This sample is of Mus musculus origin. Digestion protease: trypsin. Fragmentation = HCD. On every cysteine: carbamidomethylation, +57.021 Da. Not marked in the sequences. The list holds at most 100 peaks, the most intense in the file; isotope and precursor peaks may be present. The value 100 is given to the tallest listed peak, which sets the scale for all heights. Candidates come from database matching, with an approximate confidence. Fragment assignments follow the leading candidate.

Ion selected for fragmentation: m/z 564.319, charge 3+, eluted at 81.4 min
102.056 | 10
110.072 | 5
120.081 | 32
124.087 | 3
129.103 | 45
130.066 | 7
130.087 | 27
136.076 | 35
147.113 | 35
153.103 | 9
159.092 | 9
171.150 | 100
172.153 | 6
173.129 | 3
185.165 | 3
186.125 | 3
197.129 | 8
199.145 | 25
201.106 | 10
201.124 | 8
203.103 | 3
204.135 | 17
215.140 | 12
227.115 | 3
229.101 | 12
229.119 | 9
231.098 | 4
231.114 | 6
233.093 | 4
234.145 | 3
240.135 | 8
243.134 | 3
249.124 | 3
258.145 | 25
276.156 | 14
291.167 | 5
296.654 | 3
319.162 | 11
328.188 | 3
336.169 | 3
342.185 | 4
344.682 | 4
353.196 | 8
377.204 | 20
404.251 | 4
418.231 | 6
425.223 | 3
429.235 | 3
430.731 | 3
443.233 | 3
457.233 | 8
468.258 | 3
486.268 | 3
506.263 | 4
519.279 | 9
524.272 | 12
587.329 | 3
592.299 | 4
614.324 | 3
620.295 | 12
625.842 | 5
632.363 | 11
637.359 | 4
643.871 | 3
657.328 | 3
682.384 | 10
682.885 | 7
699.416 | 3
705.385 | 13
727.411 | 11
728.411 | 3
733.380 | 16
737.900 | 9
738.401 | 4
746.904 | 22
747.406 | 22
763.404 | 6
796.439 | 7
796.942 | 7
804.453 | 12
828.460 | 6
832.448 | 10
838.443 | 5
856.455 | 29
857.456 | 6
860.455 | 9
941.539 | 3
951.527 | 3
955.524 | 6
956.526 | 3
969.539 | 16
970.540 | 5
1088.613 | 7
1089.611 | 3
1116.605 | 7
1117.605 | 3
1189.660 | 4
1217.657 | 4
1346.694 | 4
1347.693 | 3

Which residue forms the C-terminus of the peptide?
K, lysine.

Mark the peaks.
147.113 y1 +K, 276.156 y2 +E, 377.204 y3 +T, 524.272 y4 +F, 637.359 y5 +I, 625.842 y10^2+, 682.384 y11^2+ +I, 746.904 y12^2+ +E, 796.439 y13^2+ +V, 199.145 b2 +VV, 328.188 b3 +E, 129.103 y1-18, 130.087 y1-17, 258.145 y2-18, 506.263 y4-18, 737.900 y12-18^2+, 171.150 a2, 429.235 internal-VEIS, 486.268 internal-EISR, 102.056 imm(E), 120.081 imm(F), 172.153 a2 isotope, 682.885 y11^2+ isotope, 738.401 y12-18^2+ isotope, 747.406 y12^2+ isotope, 796.942 y13^2+ isotope

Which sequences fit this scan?
1. VVEISRLQEIFTEK (prob. 99%)

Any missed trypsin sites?
1, C-terminal to R6.

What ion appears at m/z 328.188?
At m/z 328.188 the ion is b3, which denotes the first 3 residues (VVE), charge 1+.

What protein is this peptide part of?
Syntaxin-18 (Stx18, Q8VDS8), residues 259 to 272.